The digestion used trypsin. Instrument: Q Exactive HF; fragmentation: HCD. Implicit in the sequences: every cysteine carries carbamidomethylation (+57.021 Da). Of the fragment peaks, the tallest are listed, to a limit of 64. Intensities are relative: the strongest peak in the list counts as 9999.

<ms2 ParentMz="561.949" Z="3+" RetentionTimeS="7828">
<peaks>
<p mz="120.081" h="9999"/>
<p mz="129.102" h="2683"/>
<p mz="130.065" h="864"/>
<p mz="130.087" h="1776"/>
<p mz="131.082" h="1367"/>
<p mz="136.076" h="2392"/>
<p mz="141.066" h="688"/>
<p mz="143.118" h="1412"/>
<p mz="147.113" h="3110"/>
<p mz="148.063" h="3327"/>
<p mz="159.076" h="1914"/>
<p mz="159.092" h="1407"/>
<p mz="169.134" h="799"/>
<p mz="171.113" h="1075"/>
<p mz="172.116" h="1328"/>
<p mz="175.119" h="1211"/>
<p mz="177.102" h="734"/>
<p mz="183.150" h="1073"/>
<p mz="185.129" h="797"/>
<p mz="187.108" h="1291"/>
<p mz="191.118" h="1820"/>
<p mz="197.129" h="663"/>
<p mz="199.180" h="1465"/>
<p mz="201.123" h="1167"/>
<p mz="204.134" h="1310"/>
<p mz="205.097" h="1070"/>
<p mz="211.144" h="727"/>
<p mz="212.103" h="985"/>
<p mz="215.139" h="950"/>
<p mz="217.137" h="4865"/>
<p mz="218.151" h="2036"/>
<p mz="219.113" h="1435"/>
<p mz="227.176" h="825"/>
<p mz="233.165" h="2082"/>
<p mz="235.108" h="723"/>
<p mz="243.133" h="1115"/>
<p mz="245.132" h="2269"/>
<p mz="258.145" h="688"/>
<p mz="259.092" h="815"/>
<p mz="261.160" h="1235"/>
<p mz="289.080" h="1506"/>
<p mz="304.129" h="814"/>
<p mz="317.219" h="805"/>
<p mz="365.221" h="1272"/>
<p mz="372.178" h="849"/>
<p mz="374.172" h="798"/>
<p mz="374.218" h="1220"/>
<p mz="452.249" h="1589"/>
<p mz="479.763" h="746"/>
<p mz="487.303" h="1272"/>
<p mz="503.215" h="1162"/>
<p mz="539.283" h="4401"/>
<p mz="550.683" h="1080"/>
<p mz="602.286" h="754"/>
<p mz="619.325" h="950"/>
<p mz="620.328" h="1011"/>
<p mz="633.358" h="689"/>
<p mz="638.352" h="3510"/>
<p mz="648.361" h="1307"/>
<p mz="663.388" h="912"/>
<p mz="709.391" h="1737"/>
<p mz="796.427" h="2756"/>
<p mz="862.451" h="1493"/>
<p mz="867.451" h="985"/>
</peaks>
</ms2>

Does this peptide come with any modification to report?
No.

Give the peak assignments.
147.113,y1
218.151,y2
365.221,y3
452.249,y4
539.283,y5
638.352,y6
709.391,y7
796.427,y8
867.451,y9
245.132,b2
374.172,b3
503.215,b4
602.286,b5
129.102,y1-H2O
130.087,y1-NH3
201.123,y2-NH3
217.137,a2
131.082,int(SA-CO)
141.066,int(SA-H2O)
143.118,int(AV-CO)
159.076,int(SA)
171.113,int(AV)
187.108,int(VS)
191.118,int(FA-CO)
215.139,int(LE-CO)
219.113,int(FA)
235.108,int(SF)
243.133,int(LE)
258.145,int(SAV)
259.092,int(EE)
372.178,int(LEE)
120.081,F immonium

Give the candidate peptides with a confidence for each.
MLEEVGSAASAVSSFAK
Match probability: 0.99
Alternative assignments: n/a